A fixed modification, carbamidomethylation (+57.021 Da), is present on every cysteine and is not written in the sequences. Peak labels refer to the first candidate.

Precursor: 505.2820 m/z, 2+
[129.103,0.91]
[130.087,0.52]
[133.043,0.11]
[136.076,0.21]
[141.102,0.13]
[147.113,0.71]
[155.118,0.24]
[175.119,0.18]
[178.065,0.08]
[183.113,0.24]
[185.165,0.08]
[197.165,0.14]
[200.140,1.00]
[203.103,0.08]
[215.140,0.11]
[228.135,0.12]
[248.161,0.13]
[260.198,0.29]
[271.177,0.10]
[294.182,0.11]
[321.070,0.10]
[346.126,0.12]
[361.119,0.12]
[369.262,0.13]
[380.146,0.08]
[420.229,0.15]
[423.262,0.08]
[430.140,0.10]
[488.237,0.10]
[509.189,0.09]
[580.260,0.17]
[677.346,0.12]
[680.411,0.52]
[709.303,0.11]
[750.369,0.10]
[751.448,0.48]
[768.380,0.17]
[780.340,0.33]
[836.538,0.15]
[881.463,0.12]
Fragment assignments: y1 +K = 147.113, y2 +I = 260.198, y3 +Y = 423.262, y6 +ETD = 768.380, y7 +I = 881.463, b6 = 750.369, y1-H2O = 129.103, y1-NH3 = 130.087, internal-ETD = 346.126, internal-TDY = 380.146, internal-ETDY = 509.189, imm. Y = 136.076
Suggested sequence: KIETDYIK
Posterior probability: 99%
Theoretical neutral mass: 1008.5492 Da
Explained intensity: 39%
Bonds covered: 5 of 7
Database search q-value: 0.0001
Protein match: UDP-2,4-diacetamido-2,4, 6-trideoxy-beta-L-altropyranose hydrolase (HMPREF0397_1944, D5RFF9)
Organism: Fusobacterium nucleatum
Neutral mass: 1008.549 Da
Likely interfering peptide: NIAECCLK [z=2] - b2 = 228.135, y3 = 420.229, y4 = 580.260, y5 = 709.303, y6 = 780.340

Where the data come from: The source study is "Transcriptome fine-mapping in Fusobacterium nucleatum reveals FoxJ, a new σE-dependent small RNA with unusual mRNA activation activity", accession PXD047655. The analysed material came from Fusobacterium nucleatum subsp. nucleatum ATCC 23726. The sample: strain: ATCC 23726; material: cells; genome: NZ_CP028109.1. For digestion, trypsin was used. Instrument used: Orbitrap Fusion. Fragmentation used: HCD.